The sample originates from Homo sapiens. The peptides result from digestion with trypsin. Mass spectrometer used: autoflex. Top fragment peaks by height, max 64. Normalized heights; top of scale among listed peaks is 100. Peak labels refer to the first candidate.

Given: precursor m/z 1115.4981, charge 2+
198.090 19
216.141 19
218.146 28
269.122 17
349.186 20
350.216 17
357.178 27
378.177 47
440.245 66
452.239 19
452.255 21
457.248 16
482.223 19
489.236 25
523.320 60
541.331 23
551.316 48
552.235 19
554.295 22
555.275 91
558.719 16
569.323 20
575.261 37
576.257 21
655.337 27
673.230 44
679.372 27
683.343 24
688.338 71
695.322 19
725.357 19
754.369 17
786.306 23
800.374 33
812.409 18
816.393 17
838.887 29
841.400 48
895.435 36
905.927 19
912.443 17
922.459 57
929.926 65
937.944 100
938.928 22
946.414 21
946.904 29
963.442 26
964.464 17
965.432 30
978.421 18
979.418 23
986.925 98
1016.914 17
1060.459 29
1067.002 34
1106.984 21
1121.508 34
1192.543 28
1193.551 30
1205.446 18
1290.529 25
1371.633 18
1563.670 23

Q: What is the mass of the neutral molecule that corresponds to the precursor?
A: First m/z − 1.00728, then × 2: 2228.982 Da.

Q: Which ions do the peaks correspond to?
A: 218.146 -> y2; 378.177 -> y3; 673.230 -> y5; 786.306 -> y6; 1290.529 -> y11; 986.925 -> y17(2+); 569.323 -> b6; 812.409 -> b8; 575.261 -> y5-H3PO4; 688.338 -> y6-H3PO4; 816.393 -> y7-H3PO4; 963.442 -> y8-H3PO4; 1121.508 -> y10-H3PO4; 1192.543 -> y11-H3PO4; 1563.670 -> y14-H3PO4; 838.887 -> y15-H3PO4(2+); 937.944 -> y17-H3PO4(2+); 978.421 -> y17-NH3(2+); 551.316 -> b6-H2O; 679.372 -> b7-H2O; 922.459 -> b9-H2O; 541.331 -> a6; 1106.984 -> precursor-NH3(2+); 440.245 -> internal PTIQ; 555.275 -> internal PTIQD; 1193.551 -> y11-H3PO4 isotope

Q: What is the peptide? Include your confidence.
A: ASVPTIQDQASAM(+15.99)QLS(+79.97)QC(+57.02)AK (99%)

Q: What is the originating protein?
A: Talin-1 (TLN1, Q9Y490), residues 1006 to 1025.

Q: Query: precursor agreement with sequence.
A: Computed m/z 1115.4976, giving +0.4 ppm error.